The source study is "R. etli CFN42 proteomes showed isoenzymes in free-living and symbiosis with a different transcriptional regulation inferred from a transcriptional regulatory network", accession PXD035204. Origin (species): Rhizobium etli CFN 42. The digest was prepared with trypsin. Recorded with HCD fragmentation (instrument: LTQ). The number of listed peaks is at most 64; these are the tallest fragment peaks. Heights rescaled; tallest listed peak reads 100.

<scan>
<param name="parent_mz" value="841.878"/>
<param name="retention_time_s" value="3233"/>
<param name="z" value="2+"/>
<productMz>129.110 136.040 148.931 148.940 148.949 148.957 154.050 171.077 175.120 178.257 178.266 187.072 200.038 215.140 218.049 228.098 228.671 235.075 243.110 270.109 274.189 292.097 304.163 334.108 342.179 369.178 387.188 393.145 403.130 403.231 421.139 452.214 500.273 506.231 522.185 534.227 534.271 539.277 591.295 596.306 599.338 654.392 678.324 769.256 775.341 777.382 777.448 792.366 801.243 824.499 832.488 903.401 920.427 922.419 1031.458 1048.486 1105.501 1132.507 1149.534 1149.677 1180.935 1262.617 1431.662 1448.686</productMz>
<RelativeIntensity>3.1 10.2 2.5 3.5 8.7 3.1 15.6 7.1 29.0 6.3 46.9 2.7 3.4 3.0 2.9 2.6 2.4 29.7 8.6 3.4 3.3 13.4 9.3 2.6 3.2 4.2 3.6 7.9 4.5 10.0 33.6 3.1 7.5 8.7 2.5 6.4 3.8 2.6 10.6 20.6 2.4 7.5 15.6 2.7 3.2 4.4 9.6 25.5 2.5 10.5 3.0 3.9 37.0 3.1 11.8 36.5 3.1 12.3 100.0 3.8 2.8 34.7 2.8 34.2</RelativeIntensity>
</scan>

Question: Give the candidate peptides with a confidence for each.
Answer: SM(+15.99)GEITQQNSGMVER
ID confidence: very high

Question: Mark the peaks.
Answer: b2-CH4SO = 171.077, y1 = 175.120, int GE = 187.072, int IT = 215.140, b3-CH4SO = 228.098, b2 = 235.075, int QN = 243.110, b3 = 292.097, y2 = 304.163, int M(+15.99)GE = 334.108, a4 = 393.145, b4-H2O = 403.130, y3 = 403.231, b4 = 421.139, a5 = 506.231, b5 = 534.227, y4 = 534.271, y5 = 591.295, y6 = 678.324, y7-NH3 = 775.341, y7 = 792.366, y8-NH3 = 903.401, y8 = 920.427, y9-NH3 = 1031.458, y9 = 1048.486, y10-NH3 = 1132.507, y10 = 1149.534, y11 = 1262.617, y13-NH3 = 1431.662, y13 = 1448.686